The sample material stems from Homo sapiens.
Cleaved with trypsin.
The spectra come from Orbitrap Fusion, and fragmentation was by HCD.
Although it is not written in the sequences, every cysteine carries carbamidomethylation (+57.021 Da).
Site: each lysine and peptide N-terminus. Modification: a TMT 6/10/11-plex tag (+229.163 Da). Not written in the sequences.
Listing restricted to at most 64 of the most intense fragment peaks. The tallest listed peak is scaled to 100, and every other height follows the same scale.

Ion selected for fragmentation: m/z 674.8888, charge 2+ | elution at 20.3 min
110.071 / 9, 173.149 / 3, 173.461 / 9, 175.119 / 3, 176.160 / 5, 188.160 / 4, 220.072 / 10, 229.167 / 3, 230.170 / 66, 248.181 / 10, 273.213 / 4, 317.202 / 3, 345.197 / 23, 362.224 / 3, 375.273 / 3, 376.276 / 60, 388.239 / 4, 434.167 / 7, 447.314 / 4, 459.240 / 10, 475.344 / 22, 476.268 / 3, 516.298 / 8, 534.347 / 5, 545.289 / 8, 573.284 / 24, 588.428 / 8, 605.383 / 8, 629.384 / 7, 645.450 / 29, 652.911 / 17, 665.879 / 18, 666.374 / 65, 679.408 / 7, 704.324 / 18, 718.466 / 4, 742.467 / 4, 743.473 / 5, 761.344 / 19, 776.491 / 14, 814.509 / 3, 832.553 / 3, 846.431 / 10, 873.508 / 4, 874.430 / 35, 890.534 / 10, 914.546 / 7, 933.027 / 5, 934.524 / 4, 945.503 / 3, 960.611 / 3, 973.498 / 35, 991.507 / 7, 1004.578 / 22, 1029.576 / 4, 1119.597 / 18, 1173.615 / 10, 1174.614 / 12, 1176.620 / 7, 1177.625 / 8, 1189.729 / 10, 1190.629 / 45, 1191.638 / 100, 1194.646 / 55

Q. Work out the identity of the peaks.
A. y1 (376.276), y2 (475.344), y3 (588.428), y4 (645.450), y5 (776.491), y6 (890.534), y7 (1004.578), b1 (345.197), b2 (459.240), b3 (573.284), b4 (704.324), b5 (761.344), b6 (874.430), b7 (973.498), y6-NH3 (873.508), a1 (317.202), a3 (545.289), a6 (846.431), a7 (945.503), parent-H2O++ (665.879), parent-NH3++ (666.374), whole tag (230.170)

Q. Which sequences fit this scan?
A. DNNMGLVK
Match probability: 99%
Probable co-eluting peptide: SAQLIASAK/2 at m/z 673.92, with b2 (388.239), y2 (447.314), b3 (516.298), y3 (534.347), y4 (605.383), b4 (629.384), y5 (718.466), b5 (742.467)